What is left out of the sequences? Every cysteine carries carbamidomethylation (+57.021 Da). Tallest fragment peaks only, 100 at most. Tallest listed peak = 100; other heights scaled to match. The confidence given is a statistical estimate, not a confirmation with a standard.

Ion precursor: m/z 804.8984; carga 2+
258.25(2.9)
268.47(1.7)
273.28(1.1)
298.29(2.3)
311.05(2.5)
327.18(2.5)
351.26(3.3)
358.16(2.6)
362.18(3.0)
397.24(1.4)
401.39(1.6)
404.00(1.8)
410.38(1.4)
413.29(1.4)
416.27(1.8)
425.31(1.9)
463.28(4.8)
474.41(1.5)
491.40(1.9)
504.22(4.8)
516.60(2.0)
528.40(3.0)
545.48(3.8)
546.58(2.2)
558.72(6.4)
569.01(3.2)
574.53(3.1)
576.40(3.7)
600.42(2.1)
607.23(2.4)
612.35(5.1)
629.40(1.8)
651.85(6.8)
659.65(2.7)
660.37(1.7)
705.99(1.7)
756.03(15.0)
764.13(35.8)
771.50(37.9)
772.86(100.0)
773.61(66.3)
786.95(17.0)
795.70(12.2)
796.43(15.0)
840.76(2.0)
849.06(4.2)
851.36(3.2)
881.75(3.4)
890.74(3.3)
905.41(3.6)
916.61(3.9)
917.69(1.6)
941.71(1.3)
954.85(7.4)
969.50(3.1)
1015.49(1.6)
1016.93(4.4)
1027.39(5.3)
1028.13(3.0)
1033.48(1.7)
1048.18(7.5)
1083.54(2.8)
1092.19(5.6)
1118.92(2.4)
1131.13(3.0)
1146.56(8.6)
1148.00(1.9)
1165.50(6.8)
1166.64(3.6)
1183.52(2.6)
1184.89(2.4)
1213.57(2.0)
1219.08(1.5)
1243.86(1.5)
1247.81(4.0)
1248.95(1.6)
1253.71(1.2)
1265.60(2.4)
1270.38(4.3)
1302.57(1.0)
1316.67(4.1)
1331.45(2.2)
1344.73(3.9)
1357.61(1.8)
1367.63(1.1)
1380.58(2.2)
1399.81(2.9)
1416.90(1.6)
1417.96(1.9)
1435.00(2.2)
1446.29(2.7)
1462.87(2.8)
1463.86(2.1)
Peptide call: EITEREM(ox)QLTSQK
Match confidence: 90%
Alternative assignments: none in contention
Chemical formula: C65H113N19O26S; Monoisotopic mass: 1607.7825 Da; Mass error: -0.1 ppm; Intensity explained: 10%; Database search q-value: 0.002; Source protein: Citron Rho-interacting kinase (CIT, O14578); Residues: 997-1009; Organism: Homo sapiens; Neutral mass: 1607.782 Da; Residues whose order the peaks leave open: E1-T3, E4-E6, S11-K13
Peaks accounted for:
y2-17 258.25
y3 362.18
y4 463.28
y5 576.40
b5-17 612.35
prec-18^2 795.70
y7 851.36
b7 905.41
b9 1146.56
y10 1265.60
b11-18 1316.67

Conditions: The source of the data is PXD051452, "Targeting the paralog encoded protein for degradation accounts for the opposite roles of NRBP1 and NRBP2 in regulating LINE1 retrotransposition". Species: Homo sapiens. Recorded for this sample: strain: MCF-7; material: cells; extract: immunoprecipitate, in-gel trypsin digest. Cleaved with trypsin. Fragment tolerance: 0.5 m/z.